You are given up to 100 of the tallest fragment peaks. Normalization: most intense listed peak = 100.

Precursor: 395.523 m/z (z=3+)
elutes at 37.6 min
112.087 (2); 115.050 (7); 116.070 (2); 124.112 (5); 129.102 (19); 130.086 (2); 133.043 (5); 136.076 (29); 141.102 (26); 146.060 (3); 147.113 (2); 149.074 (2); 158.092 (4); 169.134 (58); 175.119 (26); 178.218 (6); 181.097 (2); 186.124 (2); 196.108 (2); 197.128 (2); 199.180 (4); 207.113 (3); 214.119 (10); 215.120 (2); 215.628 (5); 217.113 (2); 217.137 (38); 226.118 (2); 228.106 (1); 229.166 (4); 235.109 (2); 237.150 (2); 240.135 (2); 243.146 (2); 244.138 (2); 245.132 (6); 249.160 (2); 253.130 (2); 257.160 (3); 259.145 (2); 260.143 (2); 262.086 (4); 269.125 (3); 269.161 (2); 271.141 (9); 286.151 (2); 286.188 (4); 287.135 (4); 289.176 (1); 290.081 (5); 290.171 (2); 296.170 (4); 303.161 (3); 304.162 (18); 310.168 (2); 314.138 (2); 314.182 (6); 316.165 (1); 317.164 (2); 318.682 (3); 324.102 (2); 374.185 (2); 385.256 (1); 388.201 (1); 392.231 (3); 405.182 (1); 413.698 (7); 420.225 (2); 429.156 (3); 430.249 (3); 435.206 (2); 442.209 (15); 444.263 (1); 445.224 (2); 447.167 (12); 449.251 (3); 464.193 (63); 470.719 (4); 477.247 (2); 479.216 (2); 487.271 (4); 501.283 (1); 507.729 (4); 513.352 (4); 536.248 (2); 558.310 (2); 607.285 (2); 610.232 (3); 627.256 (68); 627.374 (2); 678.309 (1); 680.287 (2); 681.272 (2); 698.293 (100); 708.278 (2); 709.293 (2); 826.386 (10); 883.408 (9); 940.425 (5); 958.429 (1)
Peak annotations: immonium R-NH3 112.09, immonium C(cam) 133.04, immonium Y 136.08, y1-NH3 158.09, y1 175.12, int AY-CO 207.11, a2 217.14, int AY 235.11, b3++ 244.14, b2 245.13, int C[+57.0215]E-CO 262.09, b4-NH3++ 271.14, y2-H2O 286.15, int K[+114.0429]A-CO 286.19, y2-NH3 287.14, int C[+57.0215]E 290.08, y2 304.16, int K[+114.0429]A 314.18, int YC[+57.0215] 324.10, int MK[+114.0429] 374.19, int MK[+114.0429]A 445.22, y3-NH3 447.17, y3 464.19, y6++ 470.72, int K[+114.0429]AY 477.25, b3 487.27, b4 558.31, y4-NH3 610.23, y4 627.26, y5-H2O 680.29, y5-NH3 681.27, y5 698.29, y6 940.43
Call: LMK[+114.0429]AYC[+57.0215]ER
Chance of being right: 99%
Elemental formula: C49H81N15O15S2 | Share of listed intensity explained: 60%

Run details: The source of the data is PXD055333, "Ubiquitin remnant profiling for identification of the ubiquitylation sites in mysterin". This sample is of Homo sapiens origin. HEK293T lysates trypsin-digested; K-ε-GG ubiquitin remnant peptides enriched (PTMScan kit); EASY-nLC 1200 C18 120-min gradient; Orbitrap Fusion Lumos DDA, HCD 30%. Sample conditions: strain: HEK293T; material: cells; genotype: mysterin RING finger and ATPase mutant (H4014N/K2426A/K2775A) overexpression; extract: K-ε-GG ubiquitin remnant peptide enrichment. The sample was digested using trypsin. Acquisition: HCD on Orbitrap Fusion Lumos.